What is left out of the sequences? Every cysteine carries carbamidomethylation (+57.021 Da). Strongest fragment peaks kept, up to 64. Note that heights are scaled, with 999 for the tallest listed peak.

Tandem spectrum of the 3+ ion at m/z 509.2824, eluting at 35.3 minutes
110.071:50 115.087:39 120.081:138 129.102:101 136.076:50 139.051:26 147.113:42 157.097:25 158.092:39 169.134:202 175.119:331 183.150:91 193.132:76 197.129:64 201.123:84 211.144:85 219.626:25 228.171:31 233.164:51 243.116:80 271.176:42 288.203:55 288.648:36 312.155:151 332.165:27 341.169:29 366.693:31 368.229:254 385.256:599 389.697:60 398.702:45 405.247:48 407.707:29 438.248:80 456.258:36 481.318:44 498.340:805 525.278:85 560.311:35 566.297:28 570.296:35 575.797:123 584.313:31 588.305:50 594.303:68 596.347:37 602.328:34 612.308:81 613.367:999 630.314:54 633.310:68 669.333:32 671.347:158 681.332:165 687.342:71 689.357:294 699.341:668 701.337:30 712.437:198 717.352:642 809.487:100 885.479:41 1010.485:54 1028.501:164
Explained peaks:
ion	m/z
y5	613.367
y4	498.340
b7-H2O	699.341
b7	717.352
y3	385.256
y1	175.119
a7	689.357
y3-NH3	368.229
int. PV-CO	169.134
y6	712.437
b10	1028.501
int. PVD	312.155
y7	809.487
int. LP-CO	183.150
int. LP	211.144
b5-H2O	525.278
b6-H2O	612.308
b4-H2O	438.248
y3++	193.132
int. PV	197.129
y2	288.203
b10-H2O	1010.485
y7++	405.247
b8-H2O++	398.702
y4-NH3	481.318
y2-NH3	271.176
y1-NH3	158.092
y5-NH3	596.347
b4	456.258
b8++	407.707
b4-H2O++	219.626
Sequence: EGLRSSSPVDLPLR [99%]
Mods: none
Chemical formula: C65H112N20O22
Calculated mass: 1524.8260 Da
Bond coverage: 8 of 13
Precursor neutral mass: 1524.825 Da

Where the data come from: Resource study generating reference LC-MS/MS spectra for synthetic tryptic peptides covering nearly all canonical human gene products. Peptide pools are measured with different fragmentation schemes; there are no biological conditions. The sample: run type: standard. Fragmentation by HCD. The sample consists of synthetic peptides.